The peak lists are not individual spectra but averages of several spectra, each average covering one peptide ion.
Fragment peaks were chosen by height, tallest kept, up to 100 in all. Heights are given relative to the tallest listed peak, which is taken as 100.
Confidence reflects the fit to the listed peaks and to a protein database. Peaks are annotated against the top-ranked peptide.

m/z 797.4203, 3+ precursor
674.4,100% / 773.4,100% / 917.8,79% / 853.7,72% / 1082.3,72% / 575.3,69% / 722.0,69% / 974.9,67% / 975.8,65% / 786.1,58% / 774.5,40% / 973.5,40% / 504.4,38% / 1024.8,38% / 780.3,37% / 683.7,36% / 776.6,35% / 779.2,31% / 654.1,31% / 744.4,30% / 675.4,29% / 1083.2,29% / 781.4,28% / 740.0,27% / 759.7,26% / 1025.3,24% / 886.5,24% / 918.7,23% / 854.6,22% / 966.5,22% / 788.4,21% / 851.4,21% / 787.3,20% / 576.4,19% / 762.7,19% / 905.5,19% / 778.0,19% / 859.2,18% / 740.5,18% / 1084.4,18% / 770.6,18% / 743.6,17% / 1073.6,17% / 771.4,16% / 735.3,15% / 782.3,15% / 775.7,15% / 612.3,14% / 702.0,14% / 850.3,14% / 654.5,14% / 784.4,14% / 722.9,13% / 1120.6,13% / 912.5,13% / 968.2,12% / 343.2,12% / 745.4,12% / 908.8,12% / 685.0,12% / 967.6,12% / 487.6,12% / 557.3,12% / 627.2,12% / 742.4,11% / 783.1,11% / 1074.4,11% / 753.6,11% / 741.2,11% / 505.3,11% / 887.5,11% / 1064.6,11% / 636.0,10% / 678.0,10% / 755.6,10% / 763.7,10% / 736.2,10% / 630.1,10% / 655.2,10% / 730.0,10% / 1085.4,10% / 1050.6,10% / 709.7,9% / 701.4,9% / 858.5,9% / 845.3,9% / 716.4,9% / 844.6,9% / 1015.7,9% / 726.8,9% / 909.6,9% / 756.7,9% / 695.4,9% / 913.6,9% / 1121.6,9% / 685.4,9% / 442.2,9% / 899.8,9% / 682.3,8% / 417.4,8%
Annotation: [(504.4, "y4"), (575.3, "y5"), (674.4, "y6"), (773.4, "y7"), (886.5, "y8"), (973.5, "y9"), (1120.6, "y10"), (654.1, "y11(2+)"), (740.0, "y13(2+)"), (853.7, "y15(2+)"), (917.8, "y16(2+)"), (974.9, "y17(2+)"), (1024.8, "y18(2+)"), (683.7, "y18(3+)"), (1082.3, "y19(2+)"), (722.0, "y19(3+)"), (442.2, "b4"), (685.4, "b6"), (912.5, "b8"), (636.0, "b11(2+)"), (859.2, "b15(2+)"), (343.2, "b3 or b6(2+)"), (557.3, "b5 or y5-18"), (505.3, "y4 13C"), (576.4, "y5 13C"), (675.4, "y6 13C"), (774.5, "y7 13C"), (887.5, "y8 13C"), (913.6, "b8 13C"), (1121.6, "y10 13C")]
Sequence: NLDVDKLNGDWFSIVVASNKR [almost certain, 99%]
Theoretical neutral mass: 2389.2390 Da
Explained intensity: 48%
Residues whose order the peaks leave open: N1-L2, L7-N8, G9-D10, S18-R21

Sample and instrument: The sample comes from Rattus norvegicus. Note that fragmentation was by CID. Fragment masses are of low resolution, good to about 0.5 m/z.